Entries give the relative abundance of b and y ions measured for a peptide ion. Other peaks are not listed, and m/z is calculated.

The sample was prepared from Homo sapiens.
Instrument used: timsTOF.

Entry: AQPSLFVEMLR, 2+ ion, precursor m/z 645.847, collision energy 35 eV
548.286;463 (y4)
647.354;536 (y5)
794.423;999 (y6)
907.507;309 (y7)
994.539;299 (y8)
1003.492;237 (b9)
1091.592;309 (y9)

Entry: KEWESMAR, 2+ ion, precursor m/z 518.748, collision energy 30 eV
377.197;335 (y3)
444.224;212 (b3)
464.229;640 (y4)
573.267;472 (b4)
593.271;827 (y5)
779.350;935 (y6)
791.339;212 (b6)
908.393;999 (y7)

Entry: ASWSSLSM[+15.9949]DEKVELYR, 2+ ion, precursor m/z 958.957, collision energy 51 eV
580.309;673 (y4)
936.515;348 (y7)
1051.542;999 (y8)
1110.441;467 (b10)
1238.536;684 (b11)
1285.609;228 (y10)
1337.604;478 (b12)

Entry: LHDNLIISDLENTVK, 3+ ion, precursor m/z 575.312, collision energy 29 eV
461.272;289 (y4)
480.220;347 (b4)
566.316;191 (y10^2)
590.314;318 (y5)
593.304;999 (b5)
689.354;294 (b12^2)
703.398;860 (y6)
706.388;462 (b6)
818.425;289 (y7)
819.472;167 (b7)
905.457;901 (y8)
906.504;260 (b8)
1018.542;739 (y9)
1021.531;370 (b9)
1134.615;341 (b10)

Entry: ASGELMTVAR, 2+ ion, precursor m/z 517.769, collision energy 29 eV
345.140;927 (b4)
446.272;690 (y4)
577.313;999 (y5)
690.397;669 (y6)
819.439;690 (y7)
876.461;721 (y8)
963.493;515 (y9)

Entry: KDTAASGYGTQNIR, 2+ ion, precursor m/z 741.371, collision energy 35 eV
402.246;999 (y3)
416.214;762 (b4)
487.251;608 (b5)
530.305;773 (y4)
574.283;546 (b6)
631.305;598 (b7)
631.352;917 (y5)
688.374;844 (y6)
794.368;690 (b8)
851.437;896 (y7)
908.458;433 (y8)
995.490;639 (y9)
1066.528;628 (y10)
1080.496;237 (b11)
1137.565;587 (y11)
1238.612;556 (y12)

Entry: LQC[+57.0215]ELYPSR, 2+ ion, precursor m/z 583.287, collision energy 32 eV
359.204;747 (y3)
402.181;341 (b3)
522.267;585 (y4)
635.351;447 (y5)
764.394;755 (y6)
904.423;235 (b7)
924.424;999 (y7)
1052.483;252 (y8)

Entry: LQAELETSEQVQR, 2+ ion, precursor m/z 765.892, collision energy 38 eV
242.150;717 (b2)
402.246;948 (y3)
442.230;692 (b4)
530.305;717 (y4)
555.314;999 (b5)
659.347;819 (y5)
684.356;897 (b6)
746.379;743 (y6)
847.427;640 (y7)
872.436;628 (b8)
976.469;704 (y8)
1089.553;960 (y9)
1218.596;948 (y10)
1289.633;243 (y11)

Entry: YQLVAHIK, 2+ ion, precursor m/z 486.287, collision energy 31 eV
260.197;54 (y2)
397.256;315 (y3)
468.293;333 (y4)
504.282;434 (b4)
567.361;755 (y5)
680.445;999 (y6)
808.504;387 (y7)

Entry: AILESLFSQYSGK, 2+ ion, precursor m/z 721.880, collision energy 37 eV
582.288;95 (y5)
669.320;704 (y6)
816.389;358 (y7)
929.473;715 (y8)
1016.505;999 (y9)
1258.631;305 (y11)

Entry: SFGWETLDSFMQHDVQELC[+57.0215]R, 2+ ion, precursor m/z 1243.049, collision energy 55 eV
335.150;746 (y2)
705.335;530 (y5)
804.403;722 (y6)
821.383;722 (b7)
919.430;999 (y7)
1056.489;566 (y8)

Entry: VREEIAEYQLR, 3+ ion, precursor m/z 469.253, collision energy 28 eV
416.262;999 (y3)
514.262;970 (b4)
627.346;630 (b5)
698.383;815 (b6)
708.367;233 (y5)
779.405;495 (y6)
827.426;475 (b7)
892.489;271 (y7)

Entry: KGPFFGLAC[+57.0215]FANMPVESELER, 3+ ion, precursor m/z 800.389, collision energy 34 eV
479.746;581 (y8^2)
545.266;619 (y9^2)
634.335;534 (b6)
637.806;349 (y11^2)
655.821;775 (b12^2)
721.341;991 (b13^2)
747.419;372 (b7)
762.363;449 (y6)
818.456;294 (b8)
958.484;999 (y8)
978.487;604 (b9)
1048.503;488 (b19^2)
1089.525;186 (y9)
1125.555;248 (b10)
1196.592;867 (b11)
1203.567;457 (y10)